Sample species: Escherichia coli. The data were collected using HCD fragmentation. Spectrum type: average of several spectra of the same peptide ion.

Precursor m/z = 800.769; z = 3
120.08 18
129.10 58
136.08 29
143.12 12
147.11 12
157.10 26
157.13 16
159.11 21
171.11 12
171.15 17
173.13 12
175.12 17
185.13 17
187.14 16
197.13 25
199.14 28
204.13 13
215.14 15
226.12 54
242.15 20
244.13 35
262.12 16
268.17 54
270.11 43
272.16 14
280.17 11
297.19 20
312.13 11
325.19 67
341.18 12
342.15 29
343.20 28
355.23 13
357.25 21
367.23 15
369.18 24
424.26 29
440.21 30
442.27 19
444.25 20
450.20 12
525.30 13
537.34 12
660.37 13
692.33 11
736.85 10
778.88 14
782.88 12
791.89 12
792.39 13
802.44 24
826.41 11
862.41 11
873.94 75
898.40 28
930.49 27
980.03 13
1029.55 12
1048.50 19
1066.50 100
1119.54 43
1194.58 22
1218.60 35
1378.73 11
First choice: GVSVVVLPGDVALKPAPEGATTHW (prob. 90%)
Intensity explained: 61%
Bonds covered: 10 of 23
Order not fixed by the main ion series: G1-V2, P8-L13, P15-A16, P17-T22, H23-W24
Annotated peaks:
129.10	a2
143.12	int(VA-28)
157.10	b2
157.13	int(AL-28)
171.11	int(VA)
171.15	int(VV-28)
185.13	int(AL)
199.14	int(VV)
226.12	b3-18
244.13	b3
268.17	int(LPG)
270.11	int(PGD)
297.19	int(KPA)
325.19	b4-18
342.15	y2
343.20	b4
367.23	int(VLPG)
369.18	int(PGDV)
424.26	b5-18
440.21	int(PGDVA)
442.27	b5
873.94	y17^2
898.40	y8
930.49	y18^2
980.03	y19^2
1029.55	y20^2
1066.50	y10
1194.58	y11